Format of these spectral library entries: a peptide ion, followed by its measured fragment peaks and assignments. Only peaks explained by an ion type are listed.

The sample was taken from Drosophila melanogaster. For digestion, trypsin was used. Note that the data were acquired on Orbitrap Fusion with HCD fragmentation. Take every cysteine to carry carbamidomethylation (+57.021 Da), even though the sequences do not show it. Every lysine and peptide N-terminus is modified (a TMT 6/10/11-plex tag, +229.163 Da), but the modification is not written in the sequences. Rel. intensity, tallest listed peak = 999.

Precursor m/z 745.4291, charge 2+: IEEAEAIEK
230.170|999 = cleaved tag, 376.275|364 = y_1, 801.418|288 = b_5, 872.455|278 = b_6, 472.297|168 = b_2
601.339|158 = b_3, 315.259|157 = a_1, 505.318|151 = y_2, 343.254|144 = b_1, 689.438|137 = y_4
1147.603|119 = y_8, 618.402|113 = y_3, 985.541|108 = b_7, 672.376|106 = b_4, 1114.582|103 = b_8
889.520|100 = y_6, 444.302|84 = a_2, 1018.561|67 = y_7, 573.344|61 = a_3
Posterior probability: 0.99

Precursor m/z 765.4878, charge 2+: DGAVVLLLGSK
230.170|999 = cleaved tag, 671.392|887 = b_5, 784.476|874 = b_6, 572.324|821 = b_4, 473.255|628 = b_3
520.329|611 = y_3, 897.560|509 = b_7, 633.413|493 = y_4, 859.581|413 = y_6, 746.496|413 = y_5
376.275|345 = y_1, 445.260|289 = a_3, 345.196|265 = b_1, 958.649|259 = y_7, 544.329|254 = a_4
463.307|193 = y_2, 1010.642|167 = b_8, 402.218|165 = b_2, 643.398|127 = a_5, 756.484|111 = precursor-H2O²⁺
1185.776|103 = y_10, 1057.722|93 = y_8, 1067.665|54 = b_9, 327.202|52 = internal GAVV
Posterior probability: 0.99